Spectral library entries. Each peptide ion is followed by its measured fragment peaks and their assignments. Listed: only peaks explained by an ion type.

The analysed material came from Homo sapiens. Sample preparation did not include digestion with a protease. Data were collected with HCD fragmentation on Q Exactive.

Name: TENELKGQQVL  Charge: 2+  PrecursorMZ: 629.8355
101.0714 Th / 202 (immonium Q)
102.0553 Th / 158 (immonium E)
132.1019 Th / 999 (y1)
203.1024 Th / 324 (a2)
231.0974 Th / 397 (b2)
231.1700 Th / 263 (y2)
514.7588 Th / 182 (b9++)
715.3634 Th / 199 (b6)
900.4356 Th / 150 (b8)
1028.5099 Th / 261 (b9)
Confidence: 0.98

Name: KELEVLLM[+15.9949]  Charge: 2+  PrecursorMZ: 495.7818
72.0815 Th / 355 (immonium V)
84.0450 Th / 33 (immonium E-H2O)
84.0814 Th / 201 (immonium K-NH3)
86.0970 Th / 714 (immonium L/I)
102.0553 Th / 64 (immonium E)
166.0533 Th / 999 (y1)
201.1238 Th / 48 (internal EV-CO)
215.1390 Th / 102 (y2-CH4SO)
229.1184 Th / 57 (internal EV)
240.1342 Th / 32 (b2-H2O)
243.1335 Th / 67 (internal EL)
258.1452 Th / 36 (b2)
279.1373 Th / 330 (y2)
342.2023 Th / 55 (internal LEV)
353.2180 Th / 23 (b3-H2O)
371.2291 Th / 71 (b3)
372.1766 Th / 25 (internal ELE)
392.2212 Th / 52 (y3)
455.2830 Th / 47 (internal LEVL)
463.7817 Th / 53 (parent-CH4SO++)
471.2444 Th / 22 (internal ELEV)
500.2728 Th / 45 (b4)
571.3457 Th / 33 (a5)
581.3350 Th / 23 (b5-H2O)
599.3402 Th / 140 (b5)
684.4301 Th / 56 (a6)
694.4123 Th / 38 (b6-H2O)
695.3978 Th / 21 (b6-NH3)
712.4238 Th / 244 (b6)
797.5111 Th / 37 (a7)
825.5071 Th / 150 (b7)
Confidence: 0.99

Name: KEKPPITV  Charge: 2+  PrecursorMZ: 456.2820
70.0659 Th / 262 (immonium P)
72.0815 Th / 945 (immonium V)
74.0607 Th / 137 (immonium T)
84.0450 Th / 114 (immonium E-H2O)
84.0814 Th / 626 (immonium K-NH3)
86.0970 Th / 999 (immonium L/I)
102.0553 Th / 135 (immonium E)
118.0865 Th / 151 (y1)
201.1247 Th / 101 (y2-H2O)
219.1342 Th / 546 (y2)
240.1342 Th / 110 (b2-H2O)
290.6765 Th / 61 (b5++)
347.2174 Th / 75 (b6++)
386.2422 Th / 68 (b3)
388.7361 Th / 66 (b7-H2O++)
389.2314 Th / 58 (b7-NH3++)
397.7428 Th / 61 (b7++)
447.2747 Th / 76 (parent-H2O++)
447.7692 Th / 357 (parent-NH3++)
526.3232 Th / 228 (y5)
654.4163 Th / 102 (y6)
693.4283 Th / 291 (b6)
783.4634 Th / 127 (y7)
Confidence: 0.99